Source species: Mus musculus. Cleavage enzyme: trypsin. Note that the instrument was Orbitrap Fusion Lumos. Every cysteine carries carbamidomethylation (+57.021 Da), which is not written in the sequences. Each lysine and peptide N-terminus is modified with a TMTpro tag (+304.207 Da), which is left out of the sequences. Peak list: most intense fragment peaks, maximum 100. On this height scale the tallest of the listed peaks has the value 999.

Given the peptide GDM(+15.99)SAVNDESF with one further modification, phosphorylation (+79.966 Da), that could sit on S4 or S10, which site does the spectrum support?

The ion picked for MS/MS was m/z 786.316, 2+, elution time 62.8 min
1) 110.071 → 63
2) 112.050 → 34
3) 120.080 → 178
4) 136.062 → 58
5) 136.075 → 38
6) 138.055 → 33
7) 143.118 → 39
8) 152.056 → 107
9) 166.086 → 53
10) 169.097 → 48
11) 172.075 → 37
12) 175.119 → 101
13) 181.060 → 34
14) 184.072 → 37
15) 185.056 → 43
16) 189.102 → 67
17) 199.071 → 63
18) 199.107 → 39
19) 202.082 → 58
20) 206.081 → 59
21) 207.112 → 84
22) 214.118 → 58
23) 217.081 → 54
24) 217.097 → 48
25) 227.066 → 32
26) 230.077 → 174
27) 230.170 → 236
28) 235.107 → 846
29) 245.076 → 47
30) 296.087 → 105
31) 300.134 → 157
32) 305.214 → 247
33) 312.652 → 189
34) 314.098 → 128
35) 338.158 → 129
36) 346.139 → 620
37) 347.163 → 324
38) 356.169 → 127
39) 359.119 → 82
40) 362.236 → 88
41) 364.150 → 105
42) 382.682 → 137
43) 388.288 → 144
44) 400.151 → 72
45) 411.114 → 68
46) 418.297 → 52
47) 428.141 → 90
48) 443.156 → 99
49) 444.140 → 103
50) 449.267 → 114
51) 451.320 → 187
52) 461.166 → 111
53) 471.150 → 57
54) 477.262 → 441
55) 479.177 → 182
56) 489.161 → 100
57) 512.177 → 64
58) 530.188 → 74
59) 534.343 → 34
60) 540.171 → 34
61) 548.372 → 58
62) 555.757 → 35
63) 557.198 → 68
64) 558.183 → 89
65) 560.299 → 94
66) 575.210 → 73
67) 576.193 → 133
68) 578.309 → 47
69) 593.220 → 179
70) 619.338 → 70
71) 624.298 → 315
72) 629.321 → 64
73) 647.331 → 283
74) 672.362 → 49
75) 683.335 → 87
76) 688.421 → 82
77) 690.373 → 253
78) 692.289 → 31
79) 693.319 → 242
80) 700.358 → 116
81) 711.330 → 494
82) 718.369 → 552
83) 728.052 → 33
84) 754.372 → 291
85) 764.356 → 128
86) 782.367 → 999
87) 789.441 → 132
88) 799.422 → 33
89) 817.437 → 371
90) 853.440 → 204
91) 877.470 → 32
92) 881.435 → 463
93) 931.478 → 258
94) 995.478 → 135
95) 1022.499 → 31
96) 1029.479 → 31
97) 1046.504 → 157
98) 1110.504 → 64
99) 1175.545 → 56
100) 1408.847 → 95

S10 is the modified position, so the peptide reads GDM(+15.99)SAVNDES(+79.97)F. b4 at 711.330, b5 at 782.367 and b6 at 881.435 can be matched with the modification on S10, but not with it on S4.

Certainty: 99%
Assignments: 120.080 (imm(F)) | 166.086 (y1) | 235.107 (y2-H3PO4) | 305.214 (intact tag) | 359.119 (int(NDE)) | 362.236 (b1) | 364.150 (y3-H3PO4) | 449.267 (a2) | 477.262 (b2) | 479.177 (y4-H3PO4) | 560.299 (b3-CH4SO) | 593.220 (y5-H3PO4) | 624.298 (b3) | 647.331 (b4-CH4SO) | 683.335 (a4) | 692.289 (y6-H3PO4) | 693.319 (b4-H2O) | 711.330 (b4) | 718.369 (b5-CH4SO) | 754.372 (a5) | 764.356 (b5-H2O) | 782.367 (b5) | 817.437 (b6-CH4SO) | 853.440 (a6) | 881.435 (b6) | 931.478 (b7-CH4SO) | 995.478 (b7) | 1046.504 (b8-CH4SO) | 1110.504 (b8) | 1175.545 (b9-CH4SO)